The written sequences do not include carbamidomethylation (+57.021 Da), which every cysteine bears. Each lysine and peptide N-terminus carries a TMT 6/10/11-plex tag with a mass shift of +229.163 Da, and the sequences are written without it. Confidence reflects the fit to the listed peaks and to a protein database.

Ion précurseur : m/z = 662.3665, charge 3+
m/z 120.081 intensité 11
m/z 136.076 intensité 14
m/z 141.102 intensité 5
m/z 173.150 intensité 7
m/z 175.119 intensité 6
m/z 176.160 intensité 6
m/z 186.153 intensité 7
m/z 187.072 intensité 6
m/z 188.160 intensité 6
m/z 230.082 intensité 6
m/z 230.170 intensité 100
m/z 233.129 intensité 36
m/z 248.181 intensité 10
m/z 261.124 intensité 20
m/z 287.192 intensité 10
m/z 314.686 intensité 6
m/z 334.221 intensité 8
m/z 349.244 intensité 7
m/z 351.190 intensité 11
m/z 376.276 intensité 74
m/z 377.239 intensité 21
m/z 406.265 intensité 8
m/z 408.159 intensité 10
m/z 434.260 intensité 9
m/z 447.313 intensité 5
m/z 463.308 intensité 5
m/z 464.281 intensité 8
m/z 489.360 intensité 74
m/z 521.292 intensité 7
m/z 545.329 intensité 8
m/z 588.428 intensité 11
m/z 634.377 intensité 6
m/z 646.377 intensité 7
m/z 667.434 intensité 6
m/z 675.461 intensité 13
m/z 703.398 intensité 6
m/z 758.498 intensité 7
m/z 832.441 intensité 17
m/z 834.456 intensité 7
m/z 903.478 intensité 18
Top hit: FPATGEAPYM(+15.99)SVLK - firm
Modified residues: oxidation on M10
Explained intensity: 75%
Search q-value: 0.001
Observed mass: 1984.078 Da
Peaks accounted for: 120.081: imm(F); 136.076: imm(Y); 187.072: GE internal; 230.170: whole tag; 233.129: PY-CO internal; 261.124: PY internal; 349.244: a1; 376.276: y1; 377.239: b1; 408.159: PYM(+15.99) internal; 489.360: y2; 545.329: b3; 588.428: y3; 646.377: b4; 675.461: y4; 703.398: b5; 758.498: y5-CH4SO; 832.441: b6; 903.478: b7

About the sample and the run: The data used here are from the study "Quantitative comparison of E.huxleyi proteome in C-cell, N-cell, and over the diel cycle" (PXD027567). Organism of origin: Emiliania huxleyi. Proteolytic enzyme: trypsin. Note that the data were acquired on Q Exactive HF with HCD fragmentation.